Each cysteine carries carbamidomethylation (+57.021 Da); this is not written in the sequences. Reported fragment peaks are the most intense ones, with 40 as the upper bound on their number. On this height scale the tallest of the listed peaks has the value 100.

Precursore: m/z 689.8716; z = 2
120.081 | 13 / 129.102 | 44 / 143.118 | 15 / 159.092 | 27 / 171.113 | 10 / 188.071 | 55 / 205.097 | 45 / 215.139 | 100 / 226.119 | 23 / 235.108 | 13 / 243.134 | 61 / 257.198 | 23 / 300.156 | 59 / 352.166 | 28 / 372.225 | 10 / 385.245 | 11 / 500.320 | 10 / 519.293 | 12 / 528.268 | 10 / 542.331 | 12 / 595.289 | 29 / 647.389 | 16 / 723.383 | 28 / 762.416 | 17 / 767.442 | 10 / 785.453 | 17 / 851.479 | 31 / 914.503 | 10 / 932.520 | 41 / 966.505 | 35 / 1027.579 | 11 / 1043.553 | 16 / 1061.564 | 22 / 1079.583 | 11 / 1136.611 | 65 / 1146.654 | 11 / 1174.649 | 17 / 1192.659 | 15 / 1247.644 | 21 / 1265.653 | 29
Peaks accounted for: a2+ = 215.14 | y9+ = 1136.61 | b2+ = 243.13 | b3+ = 300.16 | y1+ = 205.10 | y7+ = 966.51 | y6+ = 851.48 | y4+ = 595.29 | y10+ = 1265.65 | y5+ = 723.38 | y2+ = 352.17 | immonium W = 159.09 | internal KK = 257.20 | y10-H2O+ = 1247.64 | b10+ = 1174.65 | internal GL-CO = 143.12 | immonium F = 120.08 | internal KKDF = 519.29 | a10+ = 1146.65 | y8+ = 1079.58 | b9+ = 1027.58 | internal DKKK = 500.32 | internal DKK = 372.23 | b5+ = 528.27 | internal GL = 171.11
Top candidate: LEGLDKKKDFW
Certainty: 99%
Formula: C65H99N15O18; Theoretical neutral mass: 1377.7293 Da; Precursor error: -0.4 ppm; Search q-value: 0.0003; Measured neutral mass: 1377.729 Da; Order not shown by the fragments: K8-D9

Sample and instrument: The biological source of the sample is Caenorhabditis elegans. Recorded for this sample: strain: syp-4::ha(ie29); gfp::cosa-1(meIs8); genotype: HA-tagged SYP-4, GFP-tagged COSA-1; material: meiotic nuclei from germline; time: young adult (48 hours after L1); medium: peptone-enriched nematode growth medium with E. coli OP50; treatment: bait: anti-HA antibody (SYP-4::HA); extract: anti-HA immunoprecipitation, in-gel digestion. Peptides were produced with chymotrypsin as the protease.